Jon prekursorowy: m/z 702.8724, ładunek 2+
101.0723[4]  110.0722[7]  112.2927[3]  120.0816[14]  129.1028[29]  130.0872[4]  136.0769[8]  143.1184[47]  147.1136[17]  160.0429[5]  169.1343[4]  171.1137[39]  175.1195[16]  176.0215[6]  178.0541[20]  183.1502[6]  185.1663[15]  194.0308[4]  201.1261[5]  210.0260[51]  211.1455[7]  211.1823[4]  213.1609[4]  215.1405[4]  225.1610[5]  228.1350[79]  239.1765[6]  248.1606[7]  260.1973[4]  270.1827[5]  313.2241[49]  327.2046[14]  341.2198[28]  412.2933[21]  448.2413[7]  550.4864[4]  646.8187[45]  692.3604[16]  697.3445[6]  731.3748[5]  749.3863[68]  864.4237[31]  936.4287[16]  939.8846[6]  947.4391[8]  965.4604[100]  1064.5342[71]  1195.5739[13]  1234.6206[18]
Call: GLGLVTDGPFAETK
P(correct): 99%
Modified residues: none
Calculated monoisotopic mass: 1403.7296 Da
Bond coverage: 10 of 13
Observed mass: 1403.730 Da
Order taken from the database: G1-L2, P9-F10, A11-E12
Fragment ions: imm F (120.0816), y(1)-H2O (129.1028), y(1)-NH3 (130.0872), a(2) (143.1184), y(1) (147.1136), b(2) (171.1137), internal-LV-CO (185.1663), internal-VT (201.1261), internal-LV (213.1609), b(3) (228.1350), y(2) (248.1606), internal-GLV (270.1827), a(4) (313.2241), b(4) (341.2198), y(4) (448.2413), y(6) (692.3604), y(7)-H2O (731.3748), y(7) (749.3863), y(8) (864.4237), y(9)-H2O (947.4391), y(9) (965.4604), y(10) (1064.5342)

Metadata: The digesting enzyme was trypsin. Data acquired on Q Exactive.